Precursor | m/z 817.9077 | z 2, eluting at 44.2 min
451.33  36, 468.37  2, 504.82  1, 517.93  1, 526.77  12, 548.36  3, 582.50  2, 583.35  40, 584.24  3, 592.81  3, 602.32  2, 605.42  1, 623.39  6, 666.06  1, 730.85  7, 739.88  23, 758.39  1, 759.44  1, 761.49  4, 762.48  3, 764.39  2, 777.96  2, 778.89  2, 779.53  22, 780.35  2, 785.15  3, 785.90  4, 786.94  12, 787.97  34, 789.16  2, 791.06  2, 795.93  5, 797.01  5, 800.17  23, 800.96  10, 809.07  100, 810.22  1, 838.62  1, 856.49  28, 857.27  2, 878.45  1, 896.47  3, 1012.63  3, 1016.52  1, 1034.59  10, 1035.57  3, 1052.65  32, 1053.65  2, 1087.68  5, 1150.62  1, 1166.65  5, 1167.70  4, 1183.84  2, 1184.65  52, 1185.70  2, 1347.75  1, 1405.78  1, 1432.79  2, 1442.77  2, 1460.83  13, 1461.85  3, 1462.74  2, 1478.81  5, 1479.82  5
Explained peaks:
- 451.33: y3
- 526.77: y9++
- 548.36: y4-H2O
- 583.35: b2
- 584.24: b2 13C
- 623.39: y5
- 761.49: y6-H2O
- 779.53: y6
- 780.35: y6 13C
- 809.07: parent-H2O++
- 856.49: b5
- 1012.63: b6
- 1034.59: y9-H2O
- 1052.65: y9
- 1053.65: y9 13C
- 1166.65: b8-H2O
- 1184.65: b8
- 1185.70: b8 13C
- 1347.75: b9
- 1432.79: a10
- 1460.83: b10
- 1461.85: b10 13C
Candidates:
1. (tmtpro)-YDTGDRGDYLR (99%)
Molecular formula: C64[13C]7H108N18[15N]2O24 | Theoretical neutral mass: 1633.8021 Da | Precursor mass error: -0.8 ppm | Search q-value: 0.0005 | Protein: UTP--glucose-1-phosphate uridylyltransferase (galU, A0A5P2C1T4) | Residues: 265-275 | Measured neutral mass: 1633.801 Da | Stretches of unproven order: Y1-D2, T3-D5, G7-D8

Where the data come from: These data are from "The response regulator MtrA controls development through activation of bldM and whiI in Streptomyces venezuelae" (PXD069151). The material is from Streptomyces venezuelae. The sample: strain: NRRL B-65442; material: mycelium from agar colonies; time: 5 days; mixed channels: wild type and mtrA deletion, each on MYM agar and R2YE agar; genome: NZ_CP018074.1. Protease for the digest: trypsin. Instrument: Orbitrap Eclipse (fragmentation by CID). Fragments were measured at unit resolution, so match them within 0.5 m/z.